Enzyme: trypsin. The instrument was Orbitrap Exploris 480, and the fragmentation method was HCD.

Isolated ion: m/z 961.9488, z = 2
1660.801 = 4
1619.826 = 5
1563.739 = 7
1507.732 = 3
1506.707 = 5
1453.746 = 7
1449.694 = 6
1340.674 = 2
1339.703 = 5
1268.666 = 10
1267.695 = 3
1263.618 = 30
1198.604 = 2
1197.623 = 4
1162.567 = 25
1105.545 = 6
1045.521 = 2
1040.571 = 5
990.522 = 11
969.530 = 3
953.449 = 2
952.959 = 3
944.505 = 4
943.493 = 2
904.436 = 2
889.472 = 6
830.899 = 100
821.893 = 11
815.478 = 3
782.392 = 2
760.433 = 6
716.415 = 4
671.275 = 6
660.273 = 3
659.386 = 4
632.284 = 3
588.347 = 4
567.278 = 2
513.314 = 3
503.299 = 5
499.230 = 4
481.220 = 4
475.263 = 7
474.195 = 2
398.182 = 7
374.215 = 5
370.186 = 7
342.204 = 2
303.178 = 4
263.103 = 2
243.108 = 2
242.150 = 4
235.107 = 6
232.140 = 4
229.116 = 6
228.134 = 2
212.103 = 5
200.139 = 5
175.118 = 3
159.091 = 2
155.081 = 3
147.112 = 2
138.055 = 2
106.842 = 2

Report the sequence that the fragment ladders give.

Precursor record: m/z 961.9488 | charge 2+ | neutral mass 1921.883 Da.

y series, read from the C-terminus, starting from water plus a proton (19.018):
y1 175.118: +156.100 = R
y2 232.140: +57.022 = G
y3 303.178: +71.038 = A
y4 374.215: +71.037 = A
y5 475.263: +101.048 = T
y6 588.347: +113.084 = L/I
y7 659.386: +71.039 = A
y8 760.433: +101.047 = T
y9 889.472: +129.039 = E
y10 990.522: +101.050 = T
y11 1105.545: +115.023 = D
y12 1162.567: +57.022 = G
y13 1263.618: +101.051 = T
y14 1449.694: +186.076 = W
y15 1506.707: +57.013 = G
y16 1563.739: +57.032 = G
y17 1660.801: +97.062 = P
Gap between the last y ion and the whole peptide (MH+): 262.09 = a gap that fits D + F, or M + M (order open)

From a start of one proton (1.007), the b ions read from the N-terminal end:
b2 263.103: +262.096 = a gap that fits D + F, or M + M (order open)
b? 474.195: +211.092 = a gap that fits N + P (order open)
b? 660.273: +186.078 = W

Together the steps give <262.096>PGGWTGDTETALTAAGR, with each open stretch written as its mass. L stands for leucine or isoleucine, which have the same mass.

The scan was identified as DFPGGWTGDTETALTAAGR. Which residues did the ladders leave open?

The gap of 262.096 is DF, calculated 262.095.
The peptide's calculated mass is 1921.881 Da.

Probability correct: 99%
Labelled peaks:
internal-PG	155.081
immonium W	159.091
y1	175.118
internal-PGG	212.103
y2	232.140
a2	235.107
b2	263.103
y3	303.178
y4	374.215
internal-PGGW	398.182
b5	474.195
y5	475.263
internal-PGGWT	499.230
y6	588.347
a6	632.284
y7	659.386
b6	660.273
y8	760.433
y17-18^2+	821.893
y17^2+	830.899
y9	889.472
y18^2+	904.436
y10	990.522
y11	1105.545
y12	1162.567
y13	1263.618
y14	1449.694
y15	1506.707
y16	1563.739
y17	1660.801